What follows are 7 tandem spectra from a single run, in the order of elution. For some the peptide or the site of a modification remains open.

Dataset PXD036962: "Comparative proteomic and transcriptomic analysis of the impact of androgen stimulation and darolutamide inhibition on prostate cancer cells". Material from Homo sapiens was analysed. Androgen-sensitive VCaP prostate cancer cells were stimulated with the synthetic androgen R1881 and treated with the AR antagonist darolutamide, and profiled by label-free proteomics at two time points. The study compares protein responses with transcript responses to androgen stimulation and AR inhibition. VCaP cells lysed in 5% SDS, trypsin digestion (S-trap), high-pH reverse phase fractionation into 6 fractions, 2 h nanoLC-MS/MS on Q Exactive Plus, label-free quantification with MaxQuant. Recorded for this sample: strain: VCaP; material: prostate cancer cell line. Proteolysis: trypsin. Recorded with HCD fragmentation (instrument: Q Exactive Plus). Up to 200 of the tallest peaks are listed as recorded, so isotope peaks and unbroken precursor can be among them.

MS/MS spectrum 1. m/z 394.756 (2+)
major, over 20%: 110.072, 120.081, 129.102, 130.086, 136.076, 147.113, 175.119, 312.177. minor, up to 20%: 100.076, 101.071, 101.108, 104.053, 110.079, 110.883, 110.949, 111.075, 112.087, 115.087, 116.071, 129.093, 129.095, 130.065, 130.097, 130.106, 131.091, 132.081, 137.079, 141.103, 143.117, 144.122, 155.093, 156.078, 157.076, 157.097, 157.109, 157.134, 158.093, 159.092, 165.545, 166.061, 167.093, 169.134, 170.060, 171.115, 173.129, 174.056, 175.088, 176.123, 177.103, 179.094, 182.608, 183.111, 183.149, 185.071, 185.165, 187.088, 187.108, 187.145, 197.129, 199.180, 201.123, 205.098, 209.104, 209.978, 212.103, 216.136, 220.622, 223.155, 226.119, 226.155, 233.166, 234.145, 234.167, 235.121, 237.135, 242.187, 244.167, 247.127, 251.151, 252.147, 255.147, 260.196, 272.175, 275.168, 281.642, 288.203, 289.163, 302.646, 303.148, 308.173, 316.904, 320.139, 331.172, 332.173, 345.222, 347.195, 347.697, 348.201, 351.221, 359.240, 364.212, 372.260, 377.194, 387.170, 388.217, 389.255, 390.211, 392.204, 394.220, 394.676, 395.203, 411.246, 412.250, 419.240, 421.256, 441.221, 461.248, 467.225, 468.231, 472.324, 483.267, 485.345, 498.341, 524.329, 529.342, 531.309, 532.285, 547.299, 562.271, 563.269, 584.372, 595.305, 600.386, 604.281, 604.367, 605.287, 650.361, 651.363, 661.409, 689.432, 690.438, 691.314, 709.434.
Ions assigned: none made
Proposed peptides: unassigned

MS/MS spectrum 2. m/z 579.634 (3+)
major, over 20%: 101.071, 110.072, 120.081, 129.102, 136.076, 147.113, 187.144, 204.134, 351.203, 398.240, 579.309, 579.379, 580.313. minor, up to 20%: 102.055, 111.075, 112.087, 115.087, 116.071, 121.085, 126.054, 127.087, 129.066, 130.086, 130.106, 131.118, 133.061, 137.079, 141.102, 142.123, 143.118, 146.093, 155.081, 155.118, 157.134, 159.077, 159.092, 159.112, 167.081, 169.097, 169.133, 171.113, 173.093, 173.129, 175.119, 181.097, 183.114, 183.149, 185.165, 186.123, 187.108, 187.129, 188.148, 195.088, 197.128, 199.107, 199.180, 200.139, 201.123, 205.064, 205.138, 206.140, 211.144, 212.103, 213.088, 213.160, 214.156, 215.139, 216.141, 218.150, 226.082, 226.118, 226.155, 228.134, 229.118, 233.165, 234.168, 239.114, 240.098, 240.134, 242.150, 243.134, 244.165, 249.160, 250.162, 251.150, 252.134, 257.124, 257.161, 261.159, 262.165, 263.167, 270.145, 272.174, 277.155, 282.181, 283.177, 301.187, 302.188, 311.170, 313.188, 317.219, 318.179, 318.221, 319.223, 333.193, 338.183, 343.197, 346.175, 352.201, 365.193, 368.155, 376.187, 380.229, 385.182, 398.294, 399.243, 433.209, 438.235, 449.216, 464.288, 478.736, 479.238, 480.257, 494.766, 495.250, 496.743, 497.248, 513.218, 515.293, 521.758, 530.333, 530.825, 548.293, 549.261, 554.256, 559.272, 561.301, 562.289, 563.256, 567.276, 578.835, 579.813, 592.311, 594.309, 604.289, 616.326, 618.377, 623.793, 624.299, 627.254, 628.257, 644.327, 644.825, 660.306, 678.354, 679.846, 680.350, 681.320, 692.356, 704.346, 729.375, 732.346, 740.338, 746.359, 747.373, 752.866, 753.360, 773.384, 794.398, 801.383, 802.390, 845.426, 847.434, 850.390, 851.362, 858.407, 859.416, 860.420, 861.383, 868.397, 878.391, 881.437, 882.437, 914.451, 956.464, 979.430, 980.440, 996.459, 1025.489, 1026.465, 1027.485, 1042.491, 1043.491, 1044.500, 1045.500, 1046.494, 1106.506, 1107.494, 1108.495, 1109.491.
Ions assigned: none made
Proposed peptides: unknown

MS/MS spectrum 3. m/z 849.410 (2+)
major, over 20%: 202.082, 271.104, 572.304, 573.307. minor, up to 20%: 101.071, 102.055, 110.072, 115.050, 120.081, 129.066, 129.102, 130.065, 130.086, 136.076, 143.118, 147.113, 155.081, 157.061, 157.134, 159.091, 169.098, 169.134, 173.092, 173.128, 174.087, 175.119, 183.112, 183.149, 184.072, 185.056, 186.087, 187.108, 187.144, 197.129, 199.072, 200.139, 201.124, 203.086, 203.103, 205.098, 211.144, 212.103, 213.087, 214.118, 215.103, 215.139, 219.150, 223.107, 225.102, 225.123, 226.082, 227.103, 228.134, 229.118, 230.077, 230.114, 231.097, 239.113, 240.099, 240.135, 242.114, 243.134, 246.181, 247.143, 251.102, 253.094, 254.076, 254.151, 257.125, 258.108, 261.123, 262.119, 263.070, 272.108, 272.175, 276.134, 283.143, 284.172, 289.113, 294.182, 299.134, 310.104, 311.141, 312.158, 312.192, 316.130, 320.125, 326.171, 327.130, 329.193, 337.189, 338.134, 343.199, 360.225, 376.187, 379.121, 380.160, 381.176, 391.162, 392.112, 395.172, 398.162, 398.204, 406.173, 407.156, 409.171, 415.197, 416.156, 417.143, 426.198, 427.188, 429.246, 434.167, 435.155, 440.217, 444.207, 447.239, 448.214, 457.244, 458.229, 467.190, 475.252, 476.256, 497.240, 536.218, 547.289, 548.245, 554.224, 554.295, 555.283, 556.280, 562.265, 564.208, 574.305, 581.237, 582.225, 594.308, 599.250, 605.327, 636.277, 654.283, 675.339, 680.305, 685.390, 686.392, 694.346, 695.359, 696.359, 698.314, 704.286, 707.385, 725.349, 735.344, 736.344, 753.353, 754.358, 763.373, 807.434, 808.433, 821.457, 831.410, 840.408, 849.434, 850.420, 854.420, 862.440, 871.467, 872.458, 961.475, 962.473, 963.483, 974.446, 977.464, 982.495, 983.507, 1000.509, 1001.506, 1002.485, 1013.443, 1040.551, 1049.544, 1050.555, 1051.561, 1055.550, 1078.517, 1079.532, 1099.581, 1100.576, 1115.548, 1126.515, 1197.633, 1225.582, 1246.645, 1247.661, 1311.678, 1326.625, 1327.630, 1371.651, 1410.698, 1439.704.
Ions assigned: none made
Proposed peptides: no confident match

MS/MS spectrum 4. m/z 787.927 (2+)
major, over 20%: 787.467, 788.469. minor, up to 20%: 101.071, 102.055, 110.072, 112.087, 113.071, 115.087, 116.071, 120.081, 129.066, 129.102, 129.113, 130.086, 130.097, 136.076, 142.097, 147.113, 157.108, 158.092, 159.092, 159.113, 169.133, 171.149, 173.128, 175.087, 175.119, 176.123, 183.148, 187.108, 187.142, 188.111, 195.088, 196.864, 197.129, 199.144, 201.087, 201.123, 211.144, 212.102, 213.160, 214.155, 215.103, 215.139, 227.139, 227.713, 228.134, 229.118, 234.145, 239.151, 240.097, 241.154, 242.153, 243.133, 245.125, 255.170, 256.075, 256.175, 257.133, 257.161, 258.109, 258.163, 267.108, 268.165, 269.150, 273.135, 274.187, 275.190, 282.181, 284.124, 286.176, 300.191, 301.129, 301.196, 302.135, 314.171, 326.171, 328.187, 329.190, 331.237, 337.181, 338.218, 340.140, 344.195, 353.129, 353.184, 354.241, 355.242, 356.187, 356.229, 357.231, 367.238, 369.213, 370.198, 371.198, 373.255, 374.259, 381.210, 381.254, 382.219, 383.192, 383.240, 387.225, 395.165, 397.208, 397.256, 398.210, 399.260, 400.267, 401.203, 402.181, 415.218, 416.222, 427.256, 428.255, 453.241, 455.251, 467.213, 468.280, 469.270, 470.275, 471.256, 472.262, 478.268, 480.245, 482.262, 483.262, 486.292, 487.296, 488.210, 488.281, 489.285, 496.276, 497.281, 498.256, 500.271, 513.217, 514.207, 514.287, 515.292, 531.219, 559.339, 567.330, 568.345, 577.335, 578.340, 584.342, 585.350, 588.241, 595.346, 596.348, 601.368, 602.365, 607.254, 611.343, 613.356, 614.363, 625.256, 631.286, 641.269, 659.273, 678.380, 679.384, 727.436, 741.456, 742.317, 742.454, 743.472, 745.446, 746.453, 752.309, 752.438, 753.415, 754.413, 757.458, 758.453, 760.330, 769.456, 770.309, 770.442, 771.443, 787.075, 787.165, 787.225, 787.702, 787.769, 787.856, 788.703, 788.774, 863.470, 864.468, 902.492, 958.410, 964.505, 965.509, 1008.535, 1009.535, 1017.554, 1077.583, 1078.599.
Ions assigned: none made
Proposed peptides: unknown

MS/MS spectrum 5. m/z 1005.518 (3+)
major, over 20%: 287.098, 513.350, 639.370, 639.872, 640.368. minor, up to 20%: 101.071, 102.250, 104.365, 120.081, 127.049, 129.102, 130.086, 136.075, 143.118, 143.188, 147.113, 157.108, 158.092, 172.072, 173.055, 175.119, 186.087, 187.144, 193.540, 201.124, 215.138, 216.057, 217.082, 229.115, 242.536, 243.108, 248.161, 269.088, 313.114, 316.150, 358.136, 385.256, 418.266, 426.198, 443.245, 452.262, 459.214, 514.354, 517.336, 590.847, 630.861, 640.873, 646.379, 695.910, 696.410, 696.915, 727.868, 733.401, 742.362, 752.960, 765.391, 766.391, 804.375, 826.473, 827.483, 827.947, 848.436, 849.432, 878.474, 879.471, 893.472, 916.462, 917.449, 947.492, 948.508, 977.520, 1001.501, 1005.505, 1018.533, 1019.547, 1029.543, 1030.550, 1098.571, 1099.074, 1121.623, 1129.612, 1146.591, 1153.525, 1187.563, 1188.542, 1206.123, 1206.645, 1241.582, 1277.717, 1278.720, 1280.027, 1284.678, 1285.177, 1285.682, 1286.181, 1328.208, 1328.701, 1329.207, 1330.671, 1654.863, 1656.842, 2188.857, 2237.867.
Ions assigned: none made
Proposed peptides: no reliable match

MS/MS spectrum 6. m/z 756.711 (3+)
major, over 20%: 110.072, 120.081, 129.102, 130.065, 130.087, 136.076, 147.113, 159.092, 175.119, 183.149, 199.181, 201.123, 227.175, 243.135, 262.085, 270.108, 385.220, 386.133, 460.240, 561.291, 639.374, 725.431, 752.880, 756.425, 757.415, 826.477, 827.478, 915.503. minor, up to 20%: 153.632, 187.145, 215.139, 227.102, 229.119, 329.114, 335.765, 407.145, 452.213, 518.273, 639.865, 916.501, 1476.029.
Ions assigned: none made
Proposed peptides: none found

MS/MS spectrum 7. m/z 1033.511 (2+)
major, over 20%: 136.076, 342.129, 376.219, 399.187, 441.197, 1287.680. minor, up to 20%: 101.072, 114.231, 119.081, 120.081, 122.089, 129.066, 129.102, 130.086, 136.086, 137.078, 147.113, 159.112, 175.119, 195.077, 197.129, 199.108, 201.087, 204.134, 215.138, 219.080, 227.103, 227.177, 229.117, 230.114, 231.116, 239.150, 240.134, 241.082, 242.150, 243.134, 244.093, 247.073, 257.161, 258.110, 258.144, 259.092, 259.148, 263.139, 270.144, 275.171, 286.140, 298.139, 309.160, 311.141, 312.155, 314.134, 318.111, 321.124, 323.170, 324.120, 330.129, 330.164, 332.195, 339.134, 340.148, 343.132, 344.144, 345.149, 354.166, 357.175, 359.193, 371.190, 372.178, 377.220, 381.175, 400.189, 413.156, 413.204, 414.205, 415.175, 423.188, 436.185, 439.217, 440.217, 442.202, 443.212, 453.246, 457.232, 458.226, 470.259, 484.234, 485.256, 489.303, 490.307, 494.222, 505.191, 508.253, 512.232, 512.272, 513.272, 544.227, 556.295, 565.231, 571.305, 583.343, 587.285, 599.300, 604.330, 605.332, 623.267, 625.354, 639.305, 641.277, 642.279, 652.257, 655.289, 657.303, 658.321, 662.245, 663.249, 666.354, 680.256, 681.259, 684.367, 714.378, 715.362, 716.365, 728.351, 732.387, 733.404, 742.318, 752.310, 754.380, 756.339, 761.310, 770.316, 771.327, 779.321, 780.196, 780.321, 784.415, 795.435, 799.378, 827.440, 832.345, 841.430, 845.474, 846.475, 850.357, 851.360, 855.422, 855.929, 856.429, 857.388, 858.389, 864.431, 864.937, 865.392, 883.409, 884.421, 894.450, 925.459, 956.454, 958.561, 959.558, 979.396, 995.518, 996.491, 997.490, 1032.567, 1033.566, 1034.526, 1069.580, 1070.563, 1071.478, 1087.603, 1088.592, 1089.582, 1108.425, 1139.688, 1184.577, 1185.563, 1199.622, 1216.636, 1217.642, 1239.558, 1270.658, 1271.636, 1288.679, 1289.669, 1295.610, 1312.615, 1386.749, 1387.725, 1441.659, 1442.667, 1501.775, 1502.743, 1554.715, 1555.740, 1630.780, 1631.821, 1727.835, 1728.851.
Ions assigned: none made
Proposed peptides: no peptide assigned